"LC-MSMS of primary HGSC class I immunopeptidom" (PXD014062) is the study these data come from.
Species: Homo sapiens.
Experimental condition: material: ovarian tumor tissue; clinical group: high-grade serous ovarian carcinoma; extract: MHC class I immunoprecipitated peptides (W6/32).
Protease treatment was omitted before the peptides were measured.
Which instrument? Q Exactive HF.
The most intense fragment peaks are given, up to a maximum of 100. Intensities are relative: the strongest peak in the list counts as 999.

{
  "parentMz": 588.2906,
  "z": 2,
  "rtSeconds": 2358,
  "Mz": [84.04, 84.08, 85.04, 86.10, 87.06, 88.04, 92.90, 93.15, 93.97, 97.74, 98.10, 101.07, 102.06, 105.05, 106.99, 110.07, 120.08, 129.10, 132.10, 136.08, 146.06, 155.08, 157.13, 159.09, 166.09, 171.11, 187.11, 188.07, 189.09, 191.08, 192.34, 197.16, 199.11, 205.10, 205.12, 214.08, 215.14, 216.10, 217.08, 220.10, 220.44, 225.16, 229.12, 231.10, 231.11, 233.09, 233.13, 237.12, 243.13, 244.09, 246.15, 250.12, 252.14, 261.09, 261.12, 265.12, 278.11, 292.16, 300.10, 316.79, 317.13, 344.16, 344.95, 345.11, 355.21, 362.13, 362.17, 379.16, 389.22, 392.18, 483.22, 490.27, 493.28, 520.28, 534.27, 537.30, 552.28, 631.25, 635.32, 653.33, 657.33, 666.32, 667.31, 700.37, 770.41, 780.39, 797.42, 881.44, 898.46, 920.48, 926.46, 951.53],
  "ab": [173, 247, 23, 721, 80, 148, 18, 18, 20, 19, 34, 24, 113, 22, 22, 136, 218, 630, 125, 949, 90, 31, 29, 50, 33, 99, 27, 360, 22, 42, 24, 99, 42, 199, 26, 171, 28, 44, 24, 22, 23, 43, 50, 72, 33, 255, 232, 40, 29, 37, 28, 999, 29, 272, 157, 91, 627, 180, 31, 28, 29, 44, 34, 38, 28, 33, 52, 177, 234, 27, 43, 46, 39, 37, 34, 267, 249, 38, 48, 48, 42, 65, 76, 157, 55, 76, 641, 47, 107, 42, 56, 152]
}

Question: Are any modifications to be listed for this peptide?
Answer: No, none.

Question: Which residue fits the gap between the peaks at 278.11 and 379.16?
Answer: Gap 101.05: threonine (T), residue mass 101.05.

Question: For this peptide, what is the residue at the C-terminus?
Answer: L/I, that is, leucine or isoleucine.

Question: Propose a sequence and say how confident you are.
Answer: NYTPYKYNL
ID confidence: 0.99

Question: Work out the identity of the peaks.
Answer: y1 = 132.10, y2 = 246.15, y4 = 537.30, y5 = 700.37, y6 = 797.42, y7 = 898.46, b2 = 278.11, b3 = 379.16, y2-NH3 = 229.12, y3-NH3 = 392.18, y4-NH3 = 520.28, y6-NH3 = 780.39, y7-NH3 = 881.44, b2-NH3 = 261.09, b3-NH3 = 362.13, a1 = 87.06, a2 = 250.12, internal-TP-CO = 171.11, internal-TP = 199.11, internal-PY-CO = 233.13, internal-YT-CO = 237.12, internal-PY = 261.12, internal-YT = 265.12, internal-YK = 292.16, internal-YTP-H2O = 344.16, internal-YTP = 362.17, internal-PYK = 389.22, internal-TPYK = 490.27, internal-PYKY = 552.28, internal-PYKYN = 666.32, K-NH3 immonium = 84.08, L/I immonium = 86.10, Y immonium = 136.08

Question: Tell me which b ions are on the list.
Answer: b2 and b3.

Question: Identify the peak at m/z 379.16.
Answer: That's b3 at m/z 379.16, in other words the first 3 residues (NYT), charge 1+.

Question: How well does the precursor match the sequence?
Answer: The calculated value is m/z 588.2902, and the resulting error is +0.7 ppm.

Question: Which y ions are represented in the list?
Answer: y1, y2, y4, y5, y6 and y7.